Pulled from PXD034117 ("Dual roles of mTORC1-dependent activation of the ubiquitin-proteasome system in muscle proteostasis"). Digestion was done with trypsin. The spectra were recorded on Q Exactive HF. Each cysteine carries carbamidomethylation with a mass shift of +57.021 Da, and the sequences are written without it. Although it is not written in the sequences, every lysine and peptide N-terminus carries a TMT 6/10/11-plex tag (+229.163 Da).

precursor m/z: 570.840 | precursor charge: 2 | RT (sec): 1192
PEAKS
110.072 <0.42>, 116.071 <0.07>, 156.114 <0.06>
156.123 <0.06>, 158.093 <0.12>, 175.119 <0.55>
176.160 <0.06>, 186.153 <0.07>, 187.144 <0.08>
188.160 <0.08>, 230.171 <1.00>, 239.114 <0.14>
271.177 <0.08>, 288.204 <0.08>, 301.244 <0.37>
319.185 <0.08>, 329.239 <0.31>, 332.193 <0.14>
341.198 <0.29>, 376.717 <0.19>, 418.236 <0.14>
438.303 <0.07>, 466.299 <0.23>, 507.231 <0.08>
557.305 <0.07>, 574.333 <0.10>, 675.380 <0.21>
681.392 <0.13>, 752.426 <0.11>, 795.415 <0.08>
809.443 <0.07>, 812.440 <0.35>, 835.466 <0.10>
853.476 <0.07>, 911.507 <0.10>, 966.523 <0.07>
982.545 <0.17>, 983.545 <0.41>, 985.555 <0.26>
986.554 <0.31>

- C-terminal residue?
  R = arginine.

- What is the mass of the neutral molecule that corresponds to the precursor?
  The value is 1139.665 Da, the product of (m/z − 1.00728) and 2.

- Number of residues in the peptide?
  8 residues in total.

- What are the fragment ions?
  H immonium 110.072, y(1)-17 158.093, y(1) 175.119, tag ion 230.171, int HT 239.114, y(2)-17 271.177, y(2) 288.204, a(1) 301.244, b(1) 329.239, b(4)-18^2+ 332.193, b(4)^2+ 341.198, b(5)^2+ 376.717, b(6)-18^2+ 418.236, a(2) 438.303, b(2) 466.299, y(5)-17 557.305, y(5) 574.333, y(6) 675.380, b(4) 681.392, b(5) 752.426, y(7)-17 795.415, y(7) 812.440, b(6)-18 835.466, b(6) 853.476

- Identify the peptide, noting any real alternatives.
  VHTNATIR
Certainty: 0.99

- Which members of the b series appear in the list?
  b1, b2, b4, b5 and b6.

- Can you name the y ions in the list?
  y1, y2, y5, y6 and y7.

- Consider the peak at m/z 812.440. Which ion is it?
  The m/z 812.440 peak is y(7), meaning the last 7 residues (HTNATIR), charge 1+.

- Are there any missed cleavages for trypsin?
  None were missed.